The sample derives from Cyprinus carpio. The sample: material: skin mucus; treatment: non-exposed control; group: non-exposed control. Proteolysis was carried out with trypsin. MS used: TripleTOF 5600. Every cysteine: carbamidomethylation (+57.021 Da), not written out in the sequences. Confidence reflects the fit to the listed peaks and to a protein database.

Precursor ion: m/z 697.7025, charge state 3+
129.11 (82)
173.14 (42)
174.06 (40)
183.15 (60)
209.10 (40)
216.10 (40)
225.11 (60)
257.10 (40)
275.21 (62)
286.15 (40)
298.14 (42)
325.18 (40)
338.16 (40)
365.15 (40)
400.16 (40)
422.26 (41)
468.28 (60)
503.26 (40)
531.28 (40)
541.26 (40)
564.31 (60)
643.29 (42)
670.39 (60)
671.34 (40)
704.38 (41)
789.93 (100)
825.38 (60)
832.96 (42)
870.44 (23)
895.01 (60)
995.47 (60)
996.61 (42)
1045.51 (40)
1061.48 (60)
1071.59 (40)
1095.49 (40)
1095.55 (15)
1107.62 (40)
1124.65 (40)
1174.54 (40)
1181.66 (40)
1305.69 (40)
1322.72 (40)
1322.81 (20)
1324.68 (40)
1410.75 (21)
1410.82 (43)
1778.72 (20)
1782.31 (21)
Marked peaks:
ion	m/z
y2 +KK	275.21
y8	996.61
y9 +Q	1124.65
y12 +ANT	1410.75
y14++ +PA	789.93
y16++ +PL	895.01
b1 +[Acetyl]-M	174.06
y9-NH3	1107.62
y11-NH3	1322.72
Peptide matches:
#1 [Acetyl]-MEPLPAANTQFSLNLFKK [probable, 90%]
PTMs: acetylation on the N-terminus
Chemical formula: C96H151N23O27S
Error: -0.7 ppm
Share of listed intensity explained: 21%
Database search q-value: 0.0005
Neutral mass: 2090.086 Da
Residues whose order the peaks leave open: P3-L4, P5-A6, A7-T9, F11-F16